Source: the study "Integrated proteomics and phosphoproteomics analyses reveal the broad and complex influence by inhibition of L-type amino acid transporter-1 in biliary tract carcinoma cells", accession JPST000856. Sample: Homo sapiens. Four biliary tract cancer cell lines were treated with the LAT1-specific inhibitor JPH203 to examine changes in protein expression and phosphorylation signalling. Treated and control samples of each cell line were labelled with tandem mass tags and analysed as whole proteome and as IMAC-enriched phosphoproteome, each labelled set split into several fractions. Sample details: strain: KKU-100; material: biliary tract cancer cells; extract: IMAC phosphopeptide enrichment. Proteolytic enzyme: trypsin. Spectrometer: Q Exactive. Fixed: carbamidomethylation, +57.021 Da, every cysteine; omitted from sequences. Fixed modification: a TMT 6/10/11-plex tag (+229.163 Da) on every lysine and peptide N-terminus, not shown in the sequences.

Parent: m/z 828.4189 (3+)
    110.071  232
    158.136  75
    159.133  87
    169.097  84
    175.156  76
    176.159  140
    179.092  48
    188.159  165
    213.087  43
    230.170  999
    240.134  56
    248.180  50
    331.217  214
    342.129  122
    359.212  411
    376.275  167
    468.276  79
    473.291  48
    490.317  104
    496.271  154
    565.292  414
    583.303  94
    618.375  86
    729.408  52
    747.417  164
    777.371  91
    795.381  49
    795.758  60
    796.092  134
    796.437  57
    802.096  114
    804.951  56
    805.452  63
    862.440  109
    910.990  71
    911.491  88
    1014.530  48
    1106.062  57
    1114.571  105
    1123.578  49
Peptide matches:
1. EHS[+79.9663]PDEFIKDEQNK: 99%
Calculated monoisotopic mass: 2482.2350 Da | Precursor mass error: -0.0 ppm | Bond coverage: 9 of 13 | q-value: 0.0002 | Observed mass: 2482.235 Da | Order taken from the database: P4-D5, E6-K9
Fragment ions: 376.275 y_1 | 490.317 y_2 | 618.375 y_3 | 747.417 y_4 | 862.440 y_5 | 804.951 y_9 2+ | 910.990 y_11 2+ | 359.212 b_1 | 496.271 b_2 | 473.291 y_2-NH3 | 729.408 y_4-H2O | 796.437 y_9-NH3 2+ | 565.292 b_3-H3PO4 | 777.371 b_5-H3PO4 | 331.217 a_1 | 468.276 a_2 | 795.758 prec-H3PO4 3+ | 213.087 internal PD | 342.129 internal PDE | 110.071 imm H | 230.170 tag ion | 796.092 prec-H3PO4 3+ M+1 | 805.452 y_9 2+ M+1 | 911.491 y_11 2+ M+1